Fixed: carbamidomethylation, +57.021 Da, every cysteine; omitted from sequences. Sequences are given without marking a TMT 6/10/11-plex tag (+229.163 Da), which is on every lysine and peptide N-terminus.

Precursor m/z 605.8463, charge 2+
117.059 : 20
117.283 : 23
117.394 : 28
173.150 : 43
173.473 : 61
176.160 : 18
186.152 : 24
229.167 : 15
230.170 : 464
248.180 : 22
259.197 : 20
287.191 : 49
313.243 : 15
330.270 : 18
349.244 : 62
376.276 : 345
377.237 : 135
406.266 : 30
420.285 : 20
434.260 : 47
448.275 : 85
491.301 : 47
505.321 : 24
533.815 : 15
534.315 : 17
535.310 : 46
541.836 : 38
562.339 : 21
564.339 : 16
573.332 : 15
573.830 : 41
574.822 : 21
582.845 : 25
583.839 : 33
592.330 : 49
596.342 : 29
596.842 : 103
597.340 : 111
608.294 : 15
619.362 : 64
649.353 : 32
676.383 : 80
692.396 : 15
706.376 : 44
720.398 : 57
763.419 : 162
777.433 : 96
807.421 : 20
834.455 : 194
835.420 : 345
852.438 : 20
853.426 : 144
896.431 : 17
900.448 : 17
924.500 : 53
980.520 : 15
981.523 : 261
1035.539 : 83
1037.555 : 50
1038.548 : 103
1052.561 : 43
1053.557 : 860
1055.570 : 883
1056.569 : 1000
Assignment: FASGGADK
Conf.: 0.99
Modified residues: only the fixed ones
Chemical formula: C48[13C]8H89N11[15N]2O16
Theoretical neutral mass: 1209.6759 Da
Mass error: +1.7 ppm
Share of listed intensity explained: 36%
Bonds covered: 7 of 7
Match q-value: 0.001
Protein: Intraflagellar transport protein 122 homolog (IFT122, H9CTG6)
Location: 74-81
Organism: Chlamydomonas reinhardtii
Residues the ladder does not order: none
Identified fragments:
117.059 : 20 unknown
117.283 : 23 unknown
117.394 : 28 unknown
173.150 : 43 unknown
173.473 : 61 unknown
176.160 : 18 unknown
186.152 : 24 unknown
229.167 : 15 unknown
230.170 : 464 whole tag
248.180 : 22 unknown
259.197 : 20 unknown
287.191 : 49 unknown
313.243 : 15 unknown
330.270 : 18 unknown
349.244 : 62 a1
376.276 : 345 y1
377.237 : 135 b1
406.266 : 30 unknown
420.285 : 20 a2
434.260 : 47 unknown
448.275 : 85 b2
491.301 : 47 y2
505.321 : 24 unknown
533.815 : 15 unknown
534.315 : 17 unknown
535.310 : 46 b3
541.836 : 38 unknown
562.339 : 21 y3
564.339 : 16 a4
573.332 : 15 unknown
573.830 : 41 unknown
574.822 : 21 unknown
582.845 : 25 unknown
583.839 : 33 unknown
592.330 : 49 b4
596.342 : 29 unknown
596.842 : 103 precursor-H2O^2+
597.340 : 111 precursor-NH3^2+
608.294 : 15 unknown
619.362 : 64 y4
649.353 : 32 b5
676.383 : 80 y5
692.396 : 15 a6
706.376 : 44 unknown
720.398 : 57 b6
763.419 : 162 y6
777.433 : 96 unknown
807.421 : 20 a7
834.455 : 194 y7
835.420 : 345 b7
852.438 : 20 unknown
853.426 : 144 unknown
896.431 : 17 unknown
900.448 : 17 unknown
924.500 : 53 unknown
980.520 : 15 unknown
981.523 : 261 unknown
1035.539 : 83 unknown
1037.555 : 50 unknown
1038.548 : 103 unknown
1052.561 : 43 unknown
1053.557 : 860 unknown
1055.570 : 883 unknown
1056.569 : 1000 unknown

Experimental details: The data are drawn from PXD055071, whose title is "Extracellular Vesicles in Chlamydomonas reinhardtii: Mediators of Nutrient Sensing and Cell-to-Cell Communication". Species of origin: Chlamydomonas reinhardtii. The sample: material: extracellular vesicles from culture medium. Proteins were cut into peptides with trypsin. MS2 spectra: HCD, acquired on Orbitrap Fusion.